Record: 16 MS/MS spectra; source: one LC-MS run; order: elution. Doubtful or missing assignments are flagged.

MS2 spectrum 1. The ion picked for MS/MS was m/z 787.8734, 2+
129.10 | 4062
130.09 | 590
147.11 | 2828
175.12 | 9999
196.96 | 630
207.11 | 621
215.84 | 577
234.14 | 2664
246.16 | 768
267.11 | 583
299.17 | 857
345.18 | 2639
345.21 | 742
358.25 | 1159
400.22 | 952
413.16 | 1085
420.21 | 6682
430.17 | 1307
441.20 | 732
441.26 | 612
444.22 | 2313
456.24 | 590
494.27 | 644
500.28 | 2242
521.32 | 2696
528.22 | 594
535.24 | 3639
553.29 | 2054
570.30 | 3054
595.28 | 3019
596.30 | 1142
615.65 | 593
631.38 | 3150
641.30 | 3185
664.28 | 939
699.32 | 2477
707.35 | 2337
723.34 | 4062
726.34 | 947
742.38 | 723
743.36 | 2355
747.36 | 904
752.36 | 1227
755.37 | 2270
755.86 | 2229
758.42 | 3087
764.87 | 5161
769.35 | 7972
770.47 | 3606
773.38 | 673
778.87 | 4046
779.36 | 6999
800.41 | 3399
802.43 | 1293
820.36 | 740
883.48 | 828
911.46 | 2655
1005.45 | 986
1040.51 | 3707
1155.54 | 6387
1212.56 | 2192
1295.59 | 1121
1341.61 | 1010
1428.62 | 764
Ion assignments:
mz,ion
147.11,y1 +K
234.14,y2 +S
420.21,y4 +GT[+27.9949]
535.24,y5 +D
664.28,y6 +E
820.36,y8 +GV
1005.45,y10 +GQ
441.26,b4
570.30,b5 +E
755.37,b7 +GQ
911.46,b9 +GV
456.24,b9^2
1040.51,b10 +E
1155.54,b11 +D
1212.56,b12 +G
1341.61,b13 +T[+27.9949]
1428.62,b14 +S
129.10,y1-H2O
130.09,y1-NH3
345.18,y3-H2O
778.87,parent-H2O^2
779.36,parent-NH3^2
Peptide call: RGQVEGQGVEDGT[+27.9949]SK
Estimated probability: 85%
Also possible: RGQVEGQGVEDGTS[+27.9949]K - 5%

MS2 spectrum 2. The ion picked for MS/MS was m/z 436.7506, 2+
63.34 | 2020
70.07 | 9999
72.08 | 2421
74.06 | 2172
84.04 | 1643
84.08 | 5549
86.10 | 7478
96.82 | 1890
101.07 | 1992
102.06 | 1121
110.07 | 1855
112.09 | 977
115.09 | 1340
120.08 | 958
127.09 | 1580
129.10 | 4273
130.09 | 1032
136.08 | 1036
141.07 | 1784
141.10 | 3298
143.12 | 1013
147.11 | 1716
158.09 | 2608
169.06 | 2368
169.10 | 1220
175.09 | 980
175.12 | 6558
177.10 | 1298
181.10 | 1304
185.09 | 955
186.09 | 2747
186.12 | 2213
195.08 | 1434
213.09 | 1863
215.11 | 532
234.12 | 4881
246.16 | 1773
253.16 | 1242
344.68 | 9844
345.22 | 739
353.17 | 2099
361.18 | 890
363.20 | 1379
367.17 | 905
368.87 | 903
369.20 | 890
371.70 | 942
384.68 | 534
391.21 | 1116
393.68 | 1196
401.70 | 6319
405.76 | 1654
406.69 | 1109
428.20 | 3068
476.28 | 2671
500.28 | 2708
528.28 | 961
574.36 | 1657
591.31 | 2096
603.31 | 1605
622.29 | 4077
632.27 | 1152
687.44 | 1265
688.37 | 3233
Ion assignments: none made
Peptide call: no confident match

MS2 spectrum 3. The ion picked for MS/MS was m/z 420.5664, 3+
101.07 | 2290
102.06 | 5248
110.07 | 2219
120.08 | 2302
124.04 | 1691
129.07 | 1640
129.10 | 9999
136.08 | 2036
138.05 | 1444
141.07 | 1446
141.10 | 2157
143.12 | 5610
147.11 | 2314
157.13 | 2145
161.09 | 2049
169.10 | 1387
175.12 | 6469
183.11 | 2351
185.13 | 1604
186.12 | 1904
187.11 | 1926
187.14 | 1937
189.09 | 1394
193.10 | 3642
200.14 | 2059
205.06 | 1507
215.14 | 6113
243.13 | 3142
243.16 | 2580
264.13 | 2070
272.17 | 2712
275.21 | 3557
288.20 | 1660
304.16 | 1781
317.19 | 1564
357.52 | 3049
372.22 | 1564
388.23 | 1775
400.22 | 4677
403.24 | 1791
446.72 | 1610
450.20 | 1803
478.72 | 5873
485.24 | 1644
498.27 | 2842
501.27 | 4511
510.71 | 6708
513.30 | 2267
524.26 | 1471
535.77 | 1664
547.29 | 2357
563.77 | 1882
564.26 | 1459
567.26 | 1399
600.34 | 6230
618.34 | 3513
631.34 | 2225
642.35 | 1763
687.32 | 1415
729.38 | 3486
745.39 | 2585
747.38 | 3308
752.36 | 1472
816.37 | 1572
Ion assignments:
mz,ion
147.11,y1 +K
275.21,y2 +K
618.34,y5 +VT[+27.9949]D
747.38,y6 +E
186.12,b2 +GK
400.22,b4 +DV
513.30,b5 +I
642.35,b6 +E
129.10,y1-H2O
372.22,y3-H2O
187.11,y3-NH3^2
501.27,y4-H2O
600.34,y5-H2O
729.38,y6-H2O
169.10,b2-NH3
102.06,immonium E
Peptide call: GKDVIEVT[+27.9949]DKK
Estimated probability: 85%

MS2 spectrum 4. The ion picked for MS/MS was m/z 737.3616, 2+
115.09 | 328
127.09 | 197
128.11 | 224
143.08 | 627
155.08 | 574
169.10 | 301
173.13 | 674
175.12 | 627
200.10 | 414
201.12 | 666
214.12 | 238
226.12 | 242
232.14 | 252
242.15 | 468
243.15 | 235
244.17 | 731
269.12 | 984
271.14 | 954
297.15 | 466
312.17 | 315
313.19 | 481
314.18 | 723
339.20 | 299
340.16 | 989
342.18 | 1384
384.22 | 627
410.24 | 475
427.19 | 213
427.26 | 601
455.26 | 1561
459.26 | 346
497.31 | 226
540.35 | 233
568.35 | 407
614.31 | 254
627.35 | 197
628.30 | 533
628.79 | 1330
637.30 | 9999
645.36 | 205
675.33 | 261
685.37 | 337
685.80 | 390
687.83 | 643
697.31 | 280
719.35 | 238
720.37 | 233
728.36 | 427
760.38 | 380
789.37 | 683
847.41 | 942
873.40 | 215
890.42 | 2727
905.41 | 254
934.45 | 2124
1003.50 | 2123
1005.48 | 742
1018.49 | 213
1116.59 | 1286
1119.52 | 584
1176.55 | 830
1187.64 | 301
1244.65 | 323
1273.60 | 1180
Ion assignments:
mz,ion
175.12,y1 +R
645.36,y5
760.38,y6 +D
847.41,y7 +S
934.45,y8 +S
1005.48,y9 +A
1119.52,y10 +N
1176.55,y11 +G
1273.60,y12 +P
637.30,y12^2
687.83,y13^2 +T
201.12,b2 +VT
628.30,y12-H2O^2
628.79,y12-NH3^2
697.31,b8-NH3
173.13,a2
127.09,int(PG-CO)
155.08,int(PG)
269.12,int(PGN)
340.16,int(PGNA)
427.19,int(PGNAS)
Peptide call: VTPGNASSDT[+27.9949]IVER
Estimated probability: 85%

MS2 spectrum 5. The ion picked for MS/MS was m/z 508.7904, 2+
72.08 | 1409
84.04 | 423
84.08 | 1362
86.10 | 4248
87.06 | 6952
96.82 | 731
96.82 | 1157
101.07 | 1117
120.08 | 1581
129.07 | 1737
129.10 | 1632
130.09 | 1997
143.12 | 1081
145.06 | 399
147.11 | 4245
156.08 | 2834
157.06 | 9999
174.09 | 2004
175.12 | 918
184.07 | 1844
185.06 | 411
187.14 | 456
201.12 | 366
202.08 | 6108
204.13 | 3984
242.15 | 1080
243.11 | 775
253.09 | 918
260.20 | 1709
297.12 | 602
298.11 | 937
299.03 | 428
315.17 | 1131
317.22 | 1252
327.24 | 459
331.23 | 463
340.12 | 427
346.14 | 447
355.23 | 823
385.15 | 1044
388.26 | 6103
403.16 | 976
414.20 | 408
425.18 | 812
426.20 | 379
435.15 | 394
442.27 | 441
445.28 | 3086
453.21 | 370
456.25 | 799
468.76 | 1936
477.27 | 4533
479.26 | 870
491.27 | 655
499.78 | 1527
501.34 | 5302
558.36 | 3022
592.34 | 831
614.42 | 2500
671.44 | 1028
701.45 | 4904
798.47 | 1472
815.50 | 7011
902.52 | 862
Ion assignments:
mz,ion
147.11,y1 +K
260.20,y2 +I
331.23,y3 +A
388.26,y4 +G
501.34,y5 +I
614.42,y6 +L
701.45,y7 +S
815.50,y8 +N
902.52,y9 +S
202.08,b2 +[+57.0215]-GS
403.16,b4 +NS
129.10,y1-H2O
130.09,y1-NH3
798.47,y8-NH3
184.07,b2-H2O
298.11,b3-H2O
385.15,b4-H2O
87.06,a1
174.09,a2
499.78,parent-H2O^2
101.07,int(GA-CO)
129.07,int(GA)
201.12,int(SL)
242.15,int(IGA)
315.17,int(NSL)
355.23,int(LIGA)
84.08,immonium K-NH3
86.10,immonium L/I
Peptide call: [+57.0215]-GSNSLIGAIK
Estimated probability: 80%

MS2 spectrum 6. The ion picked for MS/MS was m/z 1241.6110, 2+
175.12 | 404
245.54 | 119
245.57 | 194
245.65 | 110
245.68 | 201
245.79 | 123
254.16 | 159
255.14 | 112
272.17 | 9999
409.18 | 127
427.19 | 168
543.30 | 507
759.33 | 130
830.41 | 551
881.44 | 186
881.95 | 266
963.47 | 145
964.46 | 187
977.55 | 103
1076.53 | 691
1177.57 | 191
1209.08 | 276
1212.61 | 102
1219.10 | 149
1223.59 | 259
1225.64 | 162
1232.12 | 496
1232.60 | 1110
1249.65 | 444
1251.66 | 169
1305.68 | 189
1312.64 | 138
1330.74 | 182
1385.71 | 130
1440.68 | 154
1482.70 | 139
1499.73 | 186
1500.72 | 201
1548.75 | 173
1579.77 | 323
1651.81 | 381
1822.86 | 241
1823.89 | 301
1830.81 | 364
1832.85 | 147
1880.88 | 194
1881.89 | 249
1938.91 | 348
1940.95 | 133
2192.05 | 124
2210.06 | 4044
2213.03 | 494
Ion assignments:
mz,ion
175.12,y1 +R
272.17,y2 +P
543.30,y4 +RD
830.41,y7 +ATD
1076.53,y19^2
977.55,b9
1651.81,b15
1823.89,b17 +AT
1938.91,b18 +D
2210.06,b20 +RD
254.16,y2-H2O
255.14,y2-NH3
2192.05,b20-H2O
1232.12,parent-H2O^2
1232.60,parent-NH3^2
Peptide call: ITDLHQGIVWGTNTDATDRDPR isolated at M+1
Estimated probability: 90%

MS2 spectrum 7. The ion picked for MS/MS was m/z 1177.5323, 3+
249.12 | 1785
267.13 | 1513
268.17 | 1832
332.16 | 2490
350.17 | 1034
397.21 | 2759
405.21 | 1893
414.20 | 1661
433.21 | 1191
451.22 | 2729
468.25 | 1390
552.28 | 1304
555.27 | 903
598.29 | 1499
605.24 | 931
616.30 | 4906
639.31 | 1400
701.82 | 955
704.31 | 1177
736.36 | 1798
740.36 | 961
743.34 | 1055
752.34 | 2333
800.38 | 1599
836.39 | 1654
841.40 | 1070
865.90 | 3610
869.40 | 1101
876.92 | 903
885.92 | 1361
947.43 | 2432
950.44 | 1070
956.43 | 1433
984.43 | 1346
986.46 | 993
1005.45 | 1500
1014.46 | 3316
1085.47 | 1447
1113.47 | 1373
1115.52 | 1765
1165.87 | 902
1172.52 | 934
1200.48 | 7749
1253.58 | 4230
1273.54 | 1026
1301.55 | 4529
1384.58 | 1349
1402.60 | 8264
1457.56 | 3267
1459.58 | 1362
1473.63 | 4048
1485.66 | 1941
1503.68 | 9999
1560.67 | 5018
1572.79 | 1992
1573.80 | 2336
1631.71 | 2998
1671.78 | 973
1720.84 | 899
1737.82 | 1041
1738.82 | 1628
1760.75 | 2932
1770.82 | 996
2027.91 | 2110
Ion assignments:
mz,ion
405.21,y3 +TER
552.28,y4 +F
639.31,y5 +S
740.36,y6 +T
869.40,y7 +T[+27.9949]
984.43,y8 +D
1113.47,y9 +E
1301.55,y11 +TS
1402.60,y12 +T
1473.63,y13 +A
1560.67,y14 +S
1631.71,y15 +A
1760.75,y16 +E
2027.91,y19 +PAV
1014.46,y19^2
605.24,b6
704.31,b7 +V
947.43,b9 +KD
1115.52,b11 +PA
701.82,b14^2 +TDA
1503.68,b15 +T
752.34,b15^2
1671.78,b17 +PA
836.39,b17^2
1770.82,b18 +V
885.92,b18^2
950.44,b19^2 +E
1384.58,y12-H2O
1005.45,y19-H2O^2
1485.66,b15-H2O
743.34,b15-H2O^2
876.92,b18-H2O^2
249.12,int(FT)
268.17,int(PAV)
397.21,int(PAVE)
468.25,int(PAVEA)
555.27,int(PAVEAS)
Peptide call: SDATTEVKDPATDATPAVEASATTSEDT[+27.9949]TSFTER
Estimated probability: 40%
Also possible: SDATTEVKDPATDATPAVEASATTS[+27.9949]EDTTSFTER - 40%; SDATTEVKDPATDATPAVEASATT[+27.9949]SEDTTSFTER - 5%

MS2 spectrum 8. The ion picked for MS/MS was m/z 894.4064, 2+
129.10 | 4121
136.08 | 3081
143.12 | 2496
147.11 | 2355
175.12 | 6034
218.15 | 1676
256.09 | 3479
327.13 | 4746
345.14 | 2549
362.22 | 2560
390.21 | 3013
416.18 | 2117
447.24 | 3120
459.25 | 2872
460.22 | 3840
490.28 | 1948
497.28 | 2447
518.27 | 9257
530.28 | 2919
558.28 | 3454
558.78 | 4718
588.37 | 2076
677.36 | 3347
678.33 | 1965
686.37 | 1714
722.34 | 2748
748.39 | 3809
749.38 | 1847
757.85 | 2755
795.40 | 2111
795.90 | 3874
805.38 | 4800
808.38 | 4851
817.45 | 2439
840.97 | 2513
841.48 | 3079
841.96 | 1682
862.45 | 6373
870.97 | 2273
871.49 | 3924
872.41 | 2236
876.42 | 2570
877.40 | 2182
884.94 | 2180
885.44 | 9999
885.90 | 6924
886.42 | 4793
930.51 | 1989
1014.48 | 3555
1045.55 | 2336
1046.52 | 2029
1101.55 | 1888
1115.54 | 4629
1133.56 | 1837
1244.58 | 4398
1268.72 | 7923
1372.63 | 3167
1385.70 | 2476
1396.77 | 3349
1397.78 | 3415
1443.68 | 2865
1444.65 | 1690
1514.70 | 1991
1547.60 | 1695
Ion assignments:
mz,ion
175.12,y1 +R
459.25,y3 +HF
530.28,y4 +A
677.36,y5 +F
748.39,y6 +A
885.44,y7 +H
1014.48,y8 +E
1115.54,y9 +T
558.28,y9^2
1244.58,y10 +E
1372.63,y11 +Q
1443.68,y12 +A
722.34,y12^2
1514.70,y13 +A
757.85,y13^2
808.38,y14^2 +T
345.14,b3 +[+57.0215]-DTA
416.18,b4 +A
256.09,b2-H2O
327.13,b3-H2O
885.90,parent-NH3^2
558.78,y9^2+i
Peptide call: [+57.0215]-DTAAQETEHAFAHFR
Estimated probability: 65%
Also possible: D[+57.0215]TAAQETEHAFAHFR - 25%

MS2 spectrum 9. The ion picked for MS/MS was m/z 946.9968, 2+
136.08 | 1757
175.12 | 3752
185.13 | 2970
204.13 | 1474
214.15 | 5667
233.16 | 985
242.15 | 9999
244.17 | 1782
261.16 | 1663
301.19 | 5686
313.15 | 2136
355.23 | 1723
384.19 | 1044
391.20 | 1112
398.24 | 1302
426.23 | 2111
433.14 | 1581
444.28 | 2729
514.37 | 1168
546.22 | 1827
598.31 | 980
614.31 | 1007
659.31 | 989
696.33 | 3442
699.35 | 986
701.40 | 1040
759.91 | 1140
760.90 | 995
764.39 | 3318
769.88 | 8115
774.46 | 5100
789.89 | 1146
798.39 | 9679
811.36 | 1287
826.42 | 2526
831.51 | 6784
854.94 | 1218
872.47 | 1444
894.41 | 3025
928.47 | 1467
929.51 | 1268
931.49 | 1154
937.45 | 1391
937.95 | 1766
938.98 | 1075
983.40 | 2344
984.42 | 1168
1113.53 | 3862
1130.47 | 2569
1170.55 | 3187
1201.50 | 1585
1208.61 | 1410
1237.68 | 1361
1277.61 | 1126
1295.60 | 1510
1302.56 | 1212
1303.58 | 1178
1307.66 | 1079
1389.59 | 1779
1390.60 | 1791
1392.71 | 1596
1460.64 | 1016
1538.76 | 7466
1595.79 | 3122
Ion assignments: none made
Peptide call: unknown

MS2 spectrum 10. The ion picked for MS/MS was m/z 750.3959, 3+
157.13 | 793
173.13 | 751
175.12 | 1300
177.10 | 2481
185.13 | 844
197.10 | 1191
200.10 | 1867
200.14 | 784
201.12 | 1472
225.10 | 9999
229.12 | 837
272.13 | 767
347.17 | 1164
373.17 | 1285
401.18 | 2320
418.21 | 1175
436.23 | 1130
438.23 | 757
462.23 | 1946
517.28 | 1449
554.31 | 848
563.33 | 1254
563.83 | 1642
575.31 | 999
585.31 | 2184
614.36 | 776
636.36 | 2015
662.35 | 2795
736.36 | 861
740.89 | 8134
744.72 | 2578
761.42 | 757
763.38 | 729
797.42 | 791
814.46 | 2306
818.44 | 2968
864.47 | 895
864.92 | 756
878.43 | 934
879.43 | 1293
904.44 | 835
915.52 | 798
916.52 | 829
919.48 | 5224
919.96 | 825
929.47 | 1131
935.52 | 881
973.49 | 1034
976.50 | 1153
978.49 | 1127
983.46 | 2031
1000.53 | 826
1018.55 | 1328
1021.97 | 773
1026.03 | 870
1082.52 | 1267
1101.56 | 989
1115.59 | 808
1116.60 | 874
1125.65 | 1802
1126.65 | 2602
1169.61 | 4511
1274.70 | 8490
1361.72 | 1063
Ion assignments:
mz,ion
462.23,y5
575.31,y6 +L
662.35,y7 +S
761.42,y8 +V
818.44,y9 +G
919.48,y10 +T
1018.55,y11 +V
200.10,b2 +AQ
347.17,b3 +F
418.21,b4 +A
517.28,b5 +V
401.18,b4-NH3
Peptide call: AQFAVLTNGAANAVTGVSLGGSNK isolated at M+2
Estimated probability: 85%
Also possible: AQFAVLTN[+0.9840]GAANAVTGVSLGGSNK isolated at M+1 - 10%

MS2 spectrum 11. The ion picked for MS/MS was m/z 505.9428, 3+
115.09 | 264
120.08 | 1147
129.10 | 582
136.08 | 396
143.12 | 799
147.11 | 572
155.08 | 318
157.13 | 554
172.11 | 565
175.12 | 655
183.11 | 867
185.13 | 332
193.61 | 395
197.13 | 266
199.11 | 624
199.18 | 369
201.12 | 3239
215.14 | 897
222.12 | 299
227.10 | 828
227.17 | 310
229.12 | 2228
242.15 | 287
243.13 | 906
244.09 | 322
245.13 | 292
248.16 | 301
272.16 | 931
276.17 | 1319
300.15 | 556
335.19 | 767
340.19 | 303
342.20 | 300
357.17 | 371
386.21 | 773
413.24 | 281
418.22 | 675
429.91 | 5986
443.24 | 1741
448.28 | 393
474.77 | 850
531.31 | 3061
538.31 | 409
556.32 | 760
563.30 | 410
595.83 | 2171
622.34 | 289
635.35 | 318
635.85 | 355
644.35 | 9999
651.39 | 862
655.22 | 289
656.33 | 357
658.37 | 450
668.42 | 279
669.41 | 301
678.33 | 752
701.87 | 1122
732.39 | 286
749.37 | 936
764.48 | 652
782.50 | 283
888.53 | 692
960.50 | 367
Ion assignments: none made
Peptide call: none found

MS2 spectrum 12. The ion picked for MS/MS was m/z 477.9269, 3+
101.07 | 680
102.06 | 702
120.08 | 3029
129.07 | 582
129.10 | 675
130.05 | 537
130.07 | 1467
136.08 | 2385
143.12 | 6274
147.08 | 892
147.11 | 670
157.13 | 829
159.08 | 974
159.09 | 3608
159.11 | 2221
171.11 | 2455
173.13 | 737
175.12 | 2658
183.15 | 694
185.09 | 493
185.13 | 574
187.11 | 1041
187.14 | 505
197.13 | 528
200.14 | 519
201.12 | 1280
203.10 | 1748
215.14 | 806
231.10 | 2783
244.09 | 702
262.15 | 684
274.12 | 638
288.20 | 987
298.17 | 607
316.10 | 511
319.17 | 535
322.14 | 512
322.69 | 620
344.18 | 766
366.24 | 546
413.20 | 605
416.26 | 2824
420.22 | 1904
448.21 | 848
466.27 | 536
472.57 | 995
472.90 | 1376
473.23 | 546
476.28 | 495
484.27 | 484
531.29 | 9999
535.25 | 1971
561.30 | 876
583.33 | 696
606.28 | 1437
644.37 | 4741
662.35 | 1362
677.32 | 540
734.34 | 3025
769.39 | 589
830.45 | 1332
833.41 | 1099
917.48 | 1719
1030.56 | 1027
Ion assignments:
mz,ion
175.12,y1 +R
288.20,y2 +I
416.26,y3 +Q
531.29,y4 +D
644.37,y5 +I
322.69,y5^2
830.45,y6 +W
917.48,y7 +S
1030.56,y8 +L
171.11,b2 +AV
769.39,b7-H2O
143.12,a2
173.13,int(VT-CO)
201.12,int(VT)
203.10,int(TE-CO)
231.10,int(TE)
244.09,int(DQ)
274.12,int(SW)
344.18,int(TEL)
101.07,immonium Q
102.06,immonium E
159.09,immonium W
Peptide call: AVTELSWIDQIR isolated at M+1
Estimated probability: 99%

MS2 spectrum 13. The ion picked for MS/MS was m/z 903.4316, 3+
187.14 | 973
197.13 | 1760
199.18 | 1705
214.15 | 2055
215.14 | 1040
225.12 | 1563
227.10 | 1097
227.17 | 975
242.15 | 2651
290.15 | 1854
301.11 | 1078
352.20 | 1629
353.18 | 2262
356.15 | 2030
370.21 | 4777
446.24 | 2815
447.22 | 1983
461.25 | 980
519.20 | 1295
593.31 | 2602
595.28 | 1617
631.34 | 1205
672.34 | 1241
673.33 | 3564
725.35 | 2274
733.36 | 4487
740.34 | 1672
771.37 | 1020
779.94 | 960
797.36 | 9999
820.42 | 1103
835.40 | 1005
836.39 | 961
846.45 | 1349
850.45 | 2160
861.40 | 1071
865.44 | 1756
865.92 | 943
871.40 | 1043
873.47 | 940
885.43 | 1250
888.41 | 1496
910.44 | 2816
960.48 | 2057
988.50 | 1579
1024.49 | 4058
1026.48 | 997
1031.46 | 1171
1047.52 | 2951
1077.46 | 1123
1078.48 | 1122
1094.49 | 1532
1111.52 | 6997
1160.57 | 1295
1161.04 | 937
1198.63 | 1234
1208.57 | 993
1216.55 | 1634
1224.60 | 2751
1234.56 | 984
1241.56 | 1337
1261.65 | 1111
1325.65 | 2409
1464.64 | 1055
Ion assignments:
mz,ion
290.15,y2 +DR
446.24,y4 +GV
593.31,y5 +F
740.34,y6 +M[+15.9949]
797.36,y7 +G
910.44,y8 +L
1024.49,y9 +N
1111.52,y10 +S
1224.60,y11 +L
1325.65,y12 +T
242.15,b2 +QL
370.21,b3 +Q
725.35,b6 +PEE
888.41,b7 +Y
1234.56,b11
733.36,y7-CH4SO
846.45,y8-CH4SO
960.48,y9-CH4SO
1047.52,y10-CH4SO
1094.49,y10-NH3
1261.65,y12-CH4SO
225.12,b2-NH3
352.20,b3-H2O
353.18,b3-NH3
1216.55,b11-H2O
214.15,a2
187.14,int(TL-CO)
197.13,int(TL-H2O)
215.14,int(TL)
227.10,int(PE)
356.15,int(PEE)
Peptide call: QLQPEEYSTGTFTLSNLGM[+15.9949]FGVDR isolated at M+2
Estimated probability: 98%

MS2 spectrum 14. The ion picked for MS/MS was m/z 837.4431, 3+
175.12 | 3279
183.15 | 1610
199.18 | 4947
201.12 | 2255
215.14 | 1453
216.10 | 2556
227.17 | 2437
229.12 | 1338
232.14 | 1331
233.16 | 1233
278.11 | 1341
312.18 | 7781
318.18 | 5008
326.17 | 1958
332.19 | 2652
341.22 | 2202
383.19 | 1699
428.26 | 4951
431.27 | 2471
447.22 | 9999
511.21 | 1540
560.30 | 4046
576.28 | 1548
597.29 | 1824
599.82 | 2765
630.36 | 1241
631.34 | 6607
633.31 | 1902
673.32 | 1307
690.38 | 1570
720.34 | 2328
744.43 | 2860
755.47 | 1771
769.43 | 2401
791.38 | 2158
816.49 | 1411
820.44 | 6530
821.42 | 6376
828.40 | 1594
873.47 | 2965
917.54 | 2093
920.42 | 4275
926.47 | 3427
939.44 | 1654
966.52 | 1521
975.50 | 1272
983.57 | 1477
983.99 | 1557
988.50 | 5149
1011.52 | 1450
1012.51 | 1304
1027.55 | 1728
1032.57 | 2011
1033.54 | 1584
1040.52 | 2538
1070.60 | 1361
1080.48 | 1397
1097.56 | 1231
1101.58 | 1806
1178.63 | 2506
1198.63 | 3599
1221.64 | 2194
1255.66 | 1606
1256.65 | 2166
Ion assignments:
mz,ion
175.12,y1 +R
232.14,y2 +G
428.26,y4 +PV
769.43,y7 +NNL
983.57,y9 +TI
1070.60,y10 +S
820.44,y15^2
926.47,y17^2 +PD
983.99,y18^2 +D
1040.52,y19^2 +I
318.18,b3 +GLF
431.27,b4 +I
1027.55,b10
966.52,y9-NH3
1255.66,parent^2
326.17,int(IDP)
Peptide call: GLFIIDPDGVIM[+15.9949]H[+15.9949]STINNLPVGR
Estimated probability: 70%

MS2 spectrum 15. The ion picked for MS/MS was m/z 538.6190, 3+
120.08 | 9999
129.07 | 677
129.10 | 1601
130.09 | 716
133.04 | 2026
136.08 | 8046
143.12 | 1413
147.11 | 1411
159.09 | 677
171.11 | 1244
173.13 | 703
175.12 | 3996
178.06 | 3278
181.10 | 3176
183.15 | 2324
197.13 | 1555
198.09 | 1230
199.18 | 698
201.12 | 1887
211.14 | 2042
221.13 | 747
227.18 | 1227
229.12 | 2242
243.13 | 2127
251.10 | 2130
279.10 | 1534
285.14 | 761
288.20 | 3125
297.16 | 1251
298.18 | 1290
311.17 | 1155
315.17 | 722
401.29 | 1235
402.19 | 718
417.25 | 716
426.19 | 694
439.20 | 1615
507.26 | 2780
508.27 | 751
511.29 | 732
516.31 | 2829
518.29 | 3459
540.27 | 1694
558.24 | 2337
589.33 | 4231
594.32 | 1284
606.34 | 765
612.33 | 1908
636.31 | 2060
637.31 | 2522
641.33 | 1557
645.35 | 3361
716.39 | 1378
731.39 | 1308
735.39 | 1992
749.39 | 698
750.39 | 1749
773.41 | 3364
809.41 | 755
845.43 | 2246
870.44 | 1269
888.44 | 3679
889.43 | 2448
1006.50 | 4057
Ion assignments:
mz,ion
175.12,y1 +R
288.20,y2 +L
401.29,y3 +L
516.31,y4 +D
645.35,y5 +E
716.39,y6 +A
773.41,y7 +G
888.44,y8 +D
606.34,y11^2 +PLL
315.17,b3 +NSI
402.19,b4 +S
612.33,b6 +PL
870.44,y8-H2O
641.33,y12-NH3^2
297.16,b3-H2O
594.32,b6-H2O
298.18,int(ISP)
Peptide call: NSISPLLDGAEDLLR isolated at M+1
Estimated probability: 90%

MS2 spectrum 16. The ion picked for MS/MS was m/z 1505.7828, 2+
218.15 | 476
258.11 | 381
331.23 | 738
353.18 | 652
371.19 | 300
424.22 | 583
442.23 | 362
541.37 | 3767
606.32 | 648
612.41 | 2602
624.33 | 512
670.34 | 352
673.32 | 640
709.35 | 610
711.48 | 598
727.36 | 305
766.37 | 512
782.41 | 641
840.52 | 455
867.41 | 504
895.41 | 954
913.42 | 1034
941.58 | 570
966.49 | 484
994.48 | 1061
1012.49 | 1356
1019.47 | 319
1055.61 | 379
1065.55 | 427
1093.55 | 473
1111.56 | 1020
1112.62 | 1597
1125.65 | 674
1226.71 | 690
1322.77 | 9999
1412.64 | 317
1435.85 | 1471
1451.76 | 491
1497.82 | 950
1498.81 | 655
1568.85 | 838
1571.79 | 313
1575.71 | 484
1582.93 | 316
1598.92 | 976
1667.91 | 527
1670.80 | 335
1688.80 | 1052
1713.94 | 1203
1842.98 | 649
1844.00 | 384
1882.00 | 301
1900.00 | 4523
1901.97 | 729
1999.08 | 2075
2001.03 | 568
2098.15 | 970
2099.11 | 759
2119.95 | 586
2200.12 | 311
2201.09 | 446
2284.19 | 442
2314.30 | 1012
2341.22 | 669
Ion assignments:
mz,ion
218.15,y2 +AK
331.23,y3 +I
541.37,y5 +PI
612.41,y6 +A
711.48,y7 +V
840.52,y8 +E
1055.61,y10 +NT
1112.62,y11 +G
1322.77,y13 +PL
1435.85,y14 +L
1598.92,y15 +Y
1713.94,y16 +D
1842.98,y17 +E
1900.00,y18 +G
1999.08,y19 +V
2098.15,y20 +V
2284.19,y22 +GE
2341.22,y23 +G
258.11,b2 +EQ
371.19,b3 +L
442.23,b4 +A
670.34,b6 +S[+27.9949]L
727.36,b7 +G
913.42,b9 +GE
1012.49,b10 +V
1111.56,b11 +V
1412.64,b14 +GED
1575.71,b15 +Y
1688.80,b16 +L
1882.00,y18-H2O
353.18,b3-H2O
424.22,b4-H2O
709.35,b7-H2O
766.37,b8-H2O
895.41,b9-H2O
994.48,b10-H2O
1093.55,b11-H2O
1670.80,b16-H2O
Peptide call: EQLAS[+27.9949]LGGEVVGEDYLPLGNTEVAPIIAK
Estimated probability: 85%

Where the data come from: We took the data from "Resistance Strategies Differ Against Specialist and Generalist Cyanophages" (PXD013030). The sample: organism: Synechococcus; treatment: uninfected. Proteins were proteolysed with trypsin. The spectra come from Q Exactive, and fragmentation was by HCD.